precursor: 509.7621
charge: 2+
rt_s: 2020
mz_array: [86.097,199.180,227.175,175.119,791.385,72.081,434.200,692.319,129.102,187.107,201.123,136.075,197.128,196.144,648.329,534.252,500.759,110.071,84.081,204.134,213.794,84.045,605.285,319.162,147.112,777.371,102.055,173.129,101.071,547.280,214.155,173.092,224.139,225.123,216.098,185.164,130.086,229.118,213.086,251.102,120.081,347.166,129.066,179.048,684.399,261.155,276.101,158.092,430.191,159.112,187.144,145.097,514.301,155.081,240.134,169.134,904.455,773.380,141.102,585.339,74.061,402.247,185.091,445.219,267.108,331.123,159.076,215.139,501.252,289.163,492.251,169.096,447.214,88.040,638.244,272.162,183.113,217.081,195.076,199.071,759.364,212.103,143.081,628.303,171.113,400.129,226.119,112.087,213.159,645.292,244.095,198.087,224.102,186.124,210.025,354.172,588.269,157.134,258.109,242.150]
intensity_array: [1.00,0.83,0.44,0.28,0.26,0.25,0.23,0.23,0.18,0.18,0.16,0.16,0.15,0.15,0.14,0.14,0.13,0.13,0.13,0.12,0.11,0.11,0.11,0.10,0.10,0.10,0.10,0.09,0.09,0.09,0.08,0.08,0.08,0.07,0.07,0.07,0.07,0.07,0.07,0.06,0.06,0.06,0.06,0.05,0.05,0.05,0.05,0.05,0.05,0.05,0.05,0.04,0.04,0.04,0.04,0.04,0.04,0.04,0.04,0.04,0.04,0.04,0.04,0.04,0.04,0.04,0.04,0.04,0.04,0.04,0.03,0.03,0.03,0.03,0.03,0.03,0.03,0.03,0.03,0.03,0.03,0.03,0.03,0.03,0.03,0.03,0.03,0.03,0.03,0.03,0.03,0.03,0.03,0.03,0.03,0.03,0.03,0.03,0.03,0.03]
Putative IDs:
  QLETLSGDR | confident
Modified residues: none; Calculated mass: 1017.5091 Da; Mass error: +0.5 ppm; Explained intensity: 30%; Bonds covered: 6 of 8; Precursor neutral mass: 1017.510 Da
Ion assignments: 74.061 is immonium T, 84.045 is immonium E-H2O, 86.097 is immonium L/I, 88.040 is immonium D, 101.071 is a_1, 102.055 is immonium E, 112.087 is immonium R-NH3, 158.092 is y_1-NH3, 175.119 is y_1, 214.155 is a_2, 224.139 is b_2-H2O, 225.123 is b_2-NH3, 242.150 is b_2, 347.166 is y_3, 434.200 is y_4, 500.759 is parent-H2O^2, 501.252 is parent-NH3^2, 547.280 is y_5, 648.329 is y_6, 759.364 is y_7-H2O, 777.371 is y_7

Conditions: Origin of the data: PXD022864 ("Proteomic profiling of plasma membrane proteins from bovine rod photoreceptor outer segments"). Organisms in this study: Bos taurus and Mus musculus. Proteins digested with trypsin/LysC on paramagnetic beads; retinal sections dissolved in SDS/Tris; C18 trap and HSS T3 column, 90 min gradient; Q Exactive HF DDA, positive mode. Conditions of this sample: material: retina serial section; section number: 4. The sample was digested using trypsin. Fragmentation by HCD; spectra measured on Q Exactive HF.